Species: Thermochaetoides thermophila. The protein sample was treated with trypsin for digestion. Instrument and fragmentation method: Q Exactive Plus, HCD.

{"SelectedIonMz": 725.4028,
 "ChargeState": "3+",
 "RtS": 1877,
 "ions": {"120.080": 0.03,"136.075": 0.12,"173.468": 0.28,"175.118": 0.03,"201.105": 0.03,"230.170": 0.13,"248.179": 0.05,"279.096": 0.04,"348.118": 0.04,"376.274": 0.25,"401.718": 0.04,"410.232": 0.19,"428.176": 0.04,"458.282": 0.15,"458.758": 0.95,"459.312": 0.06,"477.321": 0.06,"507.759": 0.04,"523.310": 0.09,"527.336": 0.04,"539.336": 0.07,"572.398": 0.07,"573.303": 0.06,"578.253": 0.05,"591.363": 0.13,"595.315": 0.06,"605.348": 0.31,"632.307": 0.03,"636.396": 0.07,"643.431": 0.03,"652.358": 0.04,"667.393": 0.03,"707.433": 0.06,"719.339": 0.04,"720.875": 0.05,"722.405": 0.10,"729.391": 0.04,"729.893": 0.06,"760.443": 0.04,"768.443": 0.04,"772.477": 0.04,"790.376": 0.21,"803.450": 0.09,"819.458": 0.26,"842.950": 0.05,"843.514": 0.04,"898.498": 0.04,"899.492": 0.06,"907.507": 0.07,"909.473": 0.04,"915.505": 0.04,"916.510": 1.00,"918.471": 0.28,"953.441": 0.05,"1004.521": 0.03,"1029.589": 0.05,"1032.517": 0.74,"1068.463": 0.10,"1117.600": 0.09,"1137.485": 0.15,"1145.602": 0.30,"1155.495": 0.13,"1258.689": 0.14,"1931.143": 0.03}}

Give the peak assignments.
376.274: y1 +K[+229.1629]
477.321: y2 +T
591.363: y3 +N
722.405: y4 +M
819.458: y5 +P
410.232: y5(2+)
916.510: y6 +P
458.758: y6(2+)
1029.589: y7 +I
458.282: b2 +[+229.1629]-ID
605.348: b3 +F
803.450: b5 +PT
918.471: b6 +D
1032.517: b7 +N
1145.602: b8 +I
1258.689: b9 +I
459.312: y2-H2O
401.718: y5-NH3(2+)
898.498: y6-H2O
899.492: y6-NH3
1004.521: a7
1117.600: a8
428.176: int. PTDN
120.080: imm F
230.170: cleaved tag

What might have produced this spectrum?
#1 [+229.1629]-IDFPTDNIIPPMNTK[+229.1629]	firm, 99%

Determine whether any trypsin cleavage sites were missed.
No missed cleavages.

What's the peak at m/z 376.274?
m/z 376.274: y1, the last residue (K), charge 1+.

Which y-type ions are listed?
y1, y2, y3, y4, y5, y6 and y7.

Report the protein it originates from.
ribonuclease Z (CTHT_0022280, G0S423, Chaetomium thermophilum), residues 1307 to 1321.